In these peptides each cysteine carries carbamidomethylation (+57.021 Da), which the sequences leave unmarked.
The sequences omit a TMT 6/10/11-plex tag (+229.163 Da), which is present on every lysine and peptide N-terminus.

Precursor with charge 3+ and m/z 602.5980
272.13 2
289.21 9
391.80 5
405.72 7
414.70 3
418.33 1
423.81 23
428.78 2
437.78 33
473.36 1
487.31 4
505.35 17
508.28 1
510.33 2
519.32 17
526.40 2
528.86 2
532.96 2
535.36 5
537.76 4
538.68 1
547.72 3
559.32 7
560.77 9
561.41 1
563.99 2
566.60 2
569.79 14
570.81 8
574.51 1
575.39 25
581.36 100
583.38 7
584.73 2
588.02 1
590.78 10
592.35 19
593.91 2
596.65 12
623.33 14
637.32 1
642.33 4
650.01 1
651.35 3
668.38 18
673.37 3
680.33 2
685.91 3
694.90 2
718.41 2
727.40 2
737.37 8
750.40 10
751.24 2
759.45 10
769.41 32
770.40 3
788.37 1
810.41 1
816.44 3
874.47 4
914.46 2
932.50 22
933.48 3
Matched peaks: 289.21 [y2] | 428.78 [b6-18^2] | 437.78 [b6^2] | 487.31 [y4-18] | 505.35 [y4] | 519.32 [b7^2] | 535.36 [y8^2] | 560.77 [b8-18^2] | 569.79 [b8^2] | 583.38 [y10-18^2] | 592.35 [y10^2] | 596.65 [precursor-18^3] | 623.33 [b3] | 642.33 [b9-18^2] | 668.38 [y5] | 680.33 [b4] | 685.91 [b10-18^2] | 694.90 [b10^2] | 737.37 [b5] | 750.40 [b11-18^2] | 759.45 [b11^2] | 769.41 [y6] | 770.40 [y6 isotope] | 816.44 [b12^2] | 874.47 [b6] | 932.50 [y7] | 933.48 [y7 isotope]
Matches:
1. MM(ox)N(deam)GGHYTYSENR (confidence 50%)
2. M(ox)MN(deam)GGHYTYSENR (confidence 45%)
Same sequence; the site is what is uncertain.
Measured neutral mass: 1804.772 Da

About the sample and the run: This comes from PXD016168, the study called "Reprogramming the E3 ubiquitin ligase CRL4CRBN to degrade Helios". Material from Homo sapiens was analysed. Sample details: run type: fraction series; strain: Jurkat; material: cells; health: T-cell acute lymphoblastic leukemia cell line; time: 4 hours; tmt channels: vehicle (DMSO) x3, ALV1 1 µM, ALV2 1 µM; fraction: 15. The digesting enzyme was trypsin. Instrument used: Orbitrap Fusion Lumos. Fragmentation used: CID. Fragments were measured at unit resolution, so match them within 0.5 m/z.